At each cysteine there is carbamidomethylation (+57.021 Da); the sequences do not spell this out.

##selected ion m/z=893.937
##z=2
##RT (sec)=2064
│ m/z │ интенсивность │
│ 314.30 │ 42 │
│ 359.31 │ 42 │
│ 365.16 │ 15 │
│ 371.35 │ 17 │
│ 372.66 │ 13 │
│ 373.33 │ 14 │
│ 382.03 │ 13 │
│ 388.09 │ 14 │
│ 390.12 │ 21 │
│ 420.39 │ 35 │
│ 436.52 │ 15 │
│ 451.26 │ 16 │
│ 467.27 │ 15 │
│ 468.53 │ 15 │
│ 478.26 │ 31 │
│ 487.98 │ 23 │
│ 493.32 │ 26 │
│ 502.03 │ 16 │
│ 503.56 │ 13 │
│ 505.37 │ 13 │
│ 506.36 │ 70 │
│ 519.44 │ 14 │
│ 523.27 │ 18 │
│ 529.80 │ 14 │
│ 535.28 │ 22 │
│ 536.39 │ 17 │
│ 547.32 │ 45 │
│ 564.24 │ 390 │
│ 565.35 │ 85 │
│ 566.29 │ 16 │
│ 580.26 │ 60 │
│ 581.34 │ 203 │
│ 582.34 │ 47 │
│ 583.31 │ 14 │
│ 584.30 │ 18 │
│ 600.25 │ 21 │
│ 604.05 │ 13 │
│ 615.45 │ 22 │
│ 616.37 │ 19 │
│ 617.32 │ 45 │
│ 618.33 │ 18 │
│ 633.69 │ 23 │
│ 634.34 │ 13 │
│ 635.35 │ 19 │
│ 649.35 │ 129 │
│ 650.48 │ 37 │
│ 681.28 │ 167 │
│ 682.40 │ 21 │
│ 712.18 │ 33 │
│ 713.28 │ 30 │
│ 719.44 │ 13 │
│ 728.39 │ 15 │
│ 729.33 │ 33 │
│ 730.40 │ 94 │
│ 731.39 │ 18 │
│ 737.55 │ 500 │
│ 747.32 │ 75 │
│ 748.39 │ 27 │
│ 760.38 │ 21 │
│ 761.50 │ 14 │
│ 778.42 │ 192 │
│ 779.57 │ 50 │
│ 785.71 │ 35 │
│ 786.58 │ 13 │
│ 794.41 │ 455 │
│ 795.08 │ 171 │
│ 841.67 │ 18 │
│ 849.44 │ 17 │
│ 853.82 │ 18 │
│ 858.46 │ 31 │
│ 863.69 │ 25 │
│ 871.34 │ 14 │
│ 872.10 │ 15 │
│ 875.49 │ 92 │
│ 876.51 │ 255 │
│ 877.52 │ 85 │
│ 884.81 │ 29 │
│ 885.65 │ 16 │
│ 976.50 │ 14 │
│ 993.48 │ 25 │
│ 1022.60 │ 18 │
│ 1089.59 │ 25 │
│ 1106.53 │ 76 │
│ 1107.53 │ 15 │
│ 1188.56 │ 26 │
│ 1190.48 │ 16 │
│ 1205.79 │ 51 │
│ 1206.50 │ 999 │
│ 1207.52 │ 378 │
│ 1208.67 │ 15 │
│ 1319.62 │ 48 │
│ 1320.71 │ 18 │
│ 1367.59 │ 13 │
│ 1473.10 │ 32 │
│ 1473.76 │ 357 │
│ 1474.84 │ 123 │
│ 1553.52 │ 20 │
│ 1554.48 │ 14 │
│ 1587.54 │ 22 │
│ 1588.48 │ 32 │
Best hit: AQNPGLPSEVITCGESK, high
Share of listed intensity explained: 62%
Backbone bonds with an ion: 7 of 16
Measured neutral mass: 1785.859 Da
Peptide ends: one end was not made by the enzyme
Order taken from the database: Q2-N3, P4-G5, P7-V10, C13-K17
Fragment ions: y11+ = 1206.50, y14++ = 737.55, y7+ = 794.41, b6-NH3+ = 564.24, y14+ = 1473.76, b9-H2O+ = 876.51, b6+ = 581.34, y6+ = 681.28, y14+ isotope = 1474.84, y8-H2O+ = 875.49, b9-H2O+ isotope = 877.52, b6-NH3+ isotope = 565.35, b11+ = 1106.53, b8-H2O+ = 747.32, y5+ = 580.26, y12+ = 1319.62, b6+ isotope = 582.34, y16++ = 858.46, y11-H2O+ = 1188.56, b11-NH3+ = 1089.59, b10+ = 993.48, y6+ isotope = 682.40, y12+ isotope = 1320.71, b11+ isotope = 1107.53

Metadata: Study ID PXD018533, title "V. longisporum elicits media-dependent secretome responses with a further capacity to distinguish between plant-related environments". The origin of the sample is Verticillium longisporum. The sample: strain: Vl43; material: culture supernatant (exoproteome); medium: simulated xylem medium; time: 4 days in test medium after 4 days pre-culture. Protease for the digest: trypsin. Fragmentation by CID; spectra measured on LTQ Orbitrap Velos. Fragment masses are of low resolution, good to about 0.5 m/z.